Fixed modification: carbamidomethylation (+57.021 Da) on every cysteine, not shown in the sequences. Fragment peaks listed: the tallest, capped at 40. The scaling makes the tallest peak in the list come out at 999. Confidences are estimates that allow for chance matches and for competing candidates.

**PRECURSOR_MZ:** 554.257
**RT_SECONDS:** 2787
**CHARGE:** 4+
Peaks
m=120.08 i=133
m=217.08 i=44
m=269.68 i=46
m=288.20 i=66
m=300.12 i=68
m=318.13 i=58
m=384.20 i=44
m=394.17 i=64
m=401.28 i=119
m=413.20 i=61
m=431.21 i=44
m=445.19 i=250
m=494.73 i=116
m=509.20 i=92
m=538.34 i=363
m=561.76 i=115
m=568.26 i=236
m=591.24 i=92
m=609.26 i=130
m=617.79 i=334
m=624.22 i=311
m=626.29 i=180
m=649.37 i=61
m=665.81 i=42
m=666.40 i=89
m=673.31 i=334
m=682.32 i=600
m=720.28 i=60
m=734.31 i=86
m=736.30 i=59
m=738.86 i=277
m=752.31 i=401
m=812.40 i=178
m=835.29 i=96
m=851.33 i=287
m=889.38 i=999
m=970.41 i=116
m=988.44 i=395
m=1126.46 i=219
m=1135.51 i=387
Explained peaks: 120.08 immonium F; 217.08 b2+; 300.12 b3-H2O+; 318.13 b3+; 384.20 internal-FVH; 394.17 y3+; 413.20 b4-H2O+; 431.21 b4+; 445.19 y7++; 494.73 y8++; 509.20 y4+; 568.26 y9++; 591.24 b5+; 617.79 y10++; 624.22 y5+; 673.31 y11-H2O++; 682.32 y11++; 734.31 y6-H2O+; 738.86 y12++; 752.31 y6+; 812.40 y13++; 889.38 y7+; 988.44 y8+; 1135.51 y9+
Putative peptide: TDTLCFIEVFVHKDDCSK, 0.99
Mods: only the fixed ones
Chemical formula: C96H148N24O32S2
Calculated monoisotopic mass: 2213.0133 Da
Intensity explained: 73%
Cleavages seen: 14 of 17
Stretches of unproven order: T1-D2, C16-K18

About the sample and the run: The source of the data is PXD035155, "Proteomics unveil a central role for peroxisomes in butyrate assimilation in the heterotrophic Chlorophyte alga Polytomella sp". Organism(s): Polytomella sp. SAG 198.80. Sample conditions: strain: SAG 198.80; material: cells; medium: HAP medium with acetate (1 gC/L); time: exponential growth phase. Protein digestion was performed with trypsin. The mass spectrometer was Q Exactive HF.